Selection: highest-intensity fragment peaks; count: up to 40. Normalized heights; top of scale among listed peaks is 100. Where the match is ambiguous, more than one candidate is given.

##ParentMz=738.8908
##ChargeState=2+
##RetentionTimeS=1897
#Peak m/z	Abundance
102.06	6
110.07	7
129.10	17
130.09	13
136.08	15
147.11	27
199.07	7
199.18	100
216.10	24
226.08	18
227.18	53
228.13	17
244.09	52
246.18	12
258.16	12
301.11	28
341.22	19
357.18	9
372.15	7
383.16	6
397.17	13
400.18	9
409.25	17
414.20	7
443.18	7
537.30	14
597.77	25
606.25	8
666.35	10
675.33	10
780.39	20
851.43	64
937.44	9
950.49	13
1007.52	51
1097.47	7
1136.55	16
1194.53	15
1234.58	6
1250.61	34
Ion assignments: 147.11 [y(1)]; 246.18 [y(2)]; 409.25 [y(3)]; 537.30 [y(4)]; 666.35 [y(5)]; 780.39 [y(6)]; 851.43 [y(7)]; 950.49 [y(8)]; 1007.52 [y(9)]; 1136.55 [y(10)]; 1250.61 [y(11)]; 227.18 [b(2)]; 341.22 [b(3)]; 129.10 [y(1)-18]; 130.09 [y(1)-17]; 199.18 [a(2)]; 216.10 [int NE-28]; 226.08 [int NE-18]; 228.13 [int LN]; 244.09 [int NE]; 301.11 [int NEG]; 357.18 [int LNE]; 400.18 [int NEGV]; 414.20 [int LNEG]; 102.06 [imm(E)]; 136.08 [imm(Y)]
Peptide: ILNEGVANEQYVK
Estimated probability: 0.99
Modifications: none
Share of listed intensity explained: 83%
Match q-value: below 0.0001
Neutral mass: 1475.767 Da
Order taken from the database: none

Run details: The protein sample was treated with trypsin for digestion. Note that fragmentation was by HCD.